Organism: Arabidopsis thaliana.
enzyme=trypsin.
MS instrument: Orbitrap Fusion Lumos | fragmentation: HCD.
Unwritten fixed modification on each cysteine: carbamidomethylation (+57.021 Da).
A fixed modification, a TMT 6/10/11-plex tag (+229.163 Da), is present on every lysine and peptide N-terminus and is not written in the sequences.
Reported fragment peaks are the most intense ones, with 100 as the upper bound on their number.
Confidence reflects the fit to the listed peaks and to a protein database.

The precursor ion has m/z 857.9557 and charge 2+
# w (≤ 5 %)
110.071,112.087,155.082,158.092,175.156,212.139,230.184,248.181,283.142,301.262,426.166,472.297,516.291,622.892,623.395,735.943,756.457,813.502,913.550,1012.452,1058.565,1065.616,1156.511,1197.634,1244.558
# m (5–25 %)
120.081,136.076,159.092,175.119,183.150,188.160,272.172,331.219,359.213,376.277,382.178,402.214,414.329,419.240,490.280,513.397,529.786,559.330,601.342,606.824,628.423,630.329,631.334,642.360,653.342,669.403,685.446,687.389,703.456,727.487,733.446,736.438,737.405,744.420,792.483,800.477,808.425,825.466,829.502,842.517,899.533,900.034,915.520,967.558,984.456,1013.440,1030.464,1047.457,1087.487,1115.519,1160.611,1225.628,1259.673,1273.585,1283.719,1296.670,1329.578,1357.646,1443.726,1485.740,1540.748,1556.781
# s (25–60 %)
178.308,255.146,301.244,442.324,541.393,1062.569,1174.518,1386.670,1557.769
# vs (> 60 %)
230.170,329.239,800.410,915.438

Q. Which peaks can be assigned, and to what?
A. {"230.170": "cleaved tag", "800.410": "y_6", "329.239": "b_1", "915.438": "y_7", "442.324": "b_2", "301.244": "a_1", "1386.670": "y_12", "541.393": "b_3", "255.146": "y_2-NH3", "1062.569": "b_8", "1174.518": "y_10", "1273.585": "y_11", "120.081": "immonium F", "800.477": "b_6", "272.172": "y_2", "175.119": "y_1", "136.076": "immonium Y", "1296.670": "b_10", "1030.464": "y_8", "402.214": "y_3-NH3", "1225.628": "b_9", "1087.487": "y_9", "414.329": "a_2", "685.446": "b_5", "628.423": "b_4", "653.342": "y_5", "490.280": "y_4", "1443.726": "b_11", "419.240": "y_3", "1013.440": "y_8-NH3", "382.178": "int. FYA", "513.397": "a_3", "158.092": "y_1-NH3", "1012.452": "y_8-H2O", "1197.634": "a_9", "112.087": "immonium R-NH3", "426.166": "int. DFY", "1156.511": "y_10-H2O"}

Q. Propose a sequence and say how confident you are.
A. {"VLVSGN(+0.98)DFYAFPR": "99%"}